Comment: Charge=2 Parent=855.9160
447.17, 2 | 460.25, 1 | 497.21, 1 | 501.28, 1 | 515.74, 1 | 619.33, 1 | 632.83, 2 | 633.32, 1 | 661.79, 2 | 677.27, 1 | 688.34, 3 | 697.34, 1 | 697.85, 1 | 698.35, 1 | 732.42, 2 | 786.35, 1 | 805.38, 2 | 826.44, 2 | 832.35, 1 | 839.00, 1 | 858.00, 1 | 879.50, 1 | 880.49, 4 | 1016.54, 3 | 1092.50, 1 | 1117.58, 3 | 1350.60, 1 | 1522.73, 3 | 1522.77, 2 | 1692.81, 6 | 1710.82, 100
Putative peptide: TSEEFTHFLEELTK
Posterior probability: 99%
Close rivals: none found
Mods: none
Chemical formula: C77H115N17O27
Bonds covered: 10 of 13
Protein match: Enolase (eno, P0A6Q1)
Species: Escherichia coli
Cleavage: one end was not made by the enzyme
Residues the ladder does not order: L12-K14
Peak labels: y_5 = 619.33, y_6 +L = 732.42, y_7 +F = 879.50, y_8 +H = 1016.54, y_9 +T = 1117.58, y_10^2 +F = 632.83, y_11^2 +E = 697.34, y_12 +E = 1522.73, y_13^2 +S = 805.38, b_4 = 447.17, b_7 +FTH = 832.35, b_9 +FL = 1092.50, b_11 +EE = 1350.60, y_11-18^2 = 688.34, b_6-18 = 677.27, precursor = 1710.82

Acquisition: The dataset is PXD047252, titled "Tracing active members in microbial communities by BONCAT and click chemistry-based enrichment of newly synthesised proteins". Species listed for the study: Saccharomyces cerevisiae and Escherichia coli str. K-12 substr. W3110. Experimental condition: extract: newly synthesised protein eluate (amino acid-blocked streptavidin beads). Proteins were cut into peptides with trypsin. The mass spectrometer was Bruker Daltonics timsTOF series.